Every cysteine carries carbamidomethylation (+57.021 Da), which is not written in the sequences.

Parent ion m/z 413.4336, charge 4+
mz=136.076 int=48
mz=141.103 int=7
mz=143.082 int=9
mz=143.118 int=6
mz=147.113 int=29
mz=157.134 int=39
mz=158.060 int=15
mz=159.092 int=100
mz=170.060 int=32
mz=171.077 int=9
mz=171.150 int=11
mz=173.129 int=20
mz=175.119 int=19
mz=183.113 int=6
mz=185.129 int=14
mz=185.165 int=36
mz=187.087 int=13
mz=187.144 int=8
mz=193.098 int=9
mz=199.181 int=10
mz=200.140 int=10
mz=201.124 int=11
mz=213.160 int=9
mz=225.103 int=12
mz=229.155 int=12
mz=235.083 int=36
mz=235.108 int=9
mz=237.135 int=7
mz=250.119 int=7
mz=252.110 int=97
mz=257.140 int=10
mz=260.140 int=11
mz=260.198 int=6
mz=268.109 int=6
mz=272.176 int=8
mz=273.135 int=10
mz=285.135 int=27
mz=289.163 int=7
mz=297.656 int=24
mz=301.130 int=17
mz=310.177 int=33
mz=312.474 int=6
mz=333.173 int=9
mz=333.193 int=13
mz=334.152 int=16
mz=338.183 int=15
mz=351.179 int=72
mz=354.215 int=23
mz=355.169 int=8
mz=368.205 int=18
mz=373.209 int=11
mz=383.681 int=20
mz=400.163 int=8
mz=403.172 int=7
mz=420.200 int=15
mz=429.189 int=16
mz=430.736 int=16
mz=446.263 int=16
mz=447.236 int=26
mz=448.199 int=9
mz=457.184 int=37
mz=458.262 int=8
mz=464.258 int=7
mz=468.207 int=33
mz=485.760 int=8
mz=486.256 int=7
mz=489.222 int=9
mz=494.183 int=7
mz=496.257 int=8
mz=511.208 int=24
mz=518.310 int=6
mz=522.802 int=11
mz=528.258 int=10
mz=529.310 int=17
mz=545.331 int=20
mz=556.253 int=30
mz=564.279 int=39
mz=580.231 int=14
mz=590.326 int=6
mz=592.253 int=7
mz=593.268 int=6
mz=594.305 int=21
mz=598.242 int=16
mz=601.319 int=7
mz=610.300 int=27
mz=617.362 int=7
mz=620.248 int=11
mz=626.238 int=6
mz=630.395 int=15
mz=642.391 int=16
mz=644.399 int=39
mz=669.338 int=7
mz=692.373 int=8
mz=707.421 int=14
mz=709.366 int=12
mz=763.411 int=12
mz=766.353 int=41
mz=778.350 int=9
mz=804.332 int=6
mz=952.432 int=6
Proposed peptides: {"NHVCSTWGDFHYK": "secure, 99%"}
Formula: C74H99N21O21S; Cleavages seen: 11 of 12; Precursor neutral mass: 1649.705 Da
Peak identities: immonium Y = 136.076, y1 = 147.113, immonium W = 159.092, b2-NH3 = 235.083, b2 = 252.110, y4++ = 297.656, y2 = 310.177, b3-NH3 = 334.152, b3 = 351.179, y5++ = 355.169, y6++ = 383.681, internal-DFH = 400.163, y3 = 447.236, internal-FHY = 448.199, internal-GDFH = 457.184, y7-NH3++ = 468.207, b4-NH3 = 494.183, b4 = 511.208, b5-H2O = 580.231, y4 = 594.305, b5 = 598.242, y6 = 766.353, y7 = 952.432

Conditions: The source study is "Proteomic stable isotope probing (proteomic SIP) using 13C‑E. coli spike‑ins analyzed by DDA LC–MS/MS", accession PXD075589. Experimental condition: organism: mouse gut microbiome with Escherichia coli spike-in; material: feces peptides spiked with E. coli peptides; treatment: 13C-labeled E. coli peptide spike-in; dose: 2 atom% 13C. Digestion of the proteins employed trypsin. The instrument was Orbitrap Fusion, and the fragmentation method was HCD.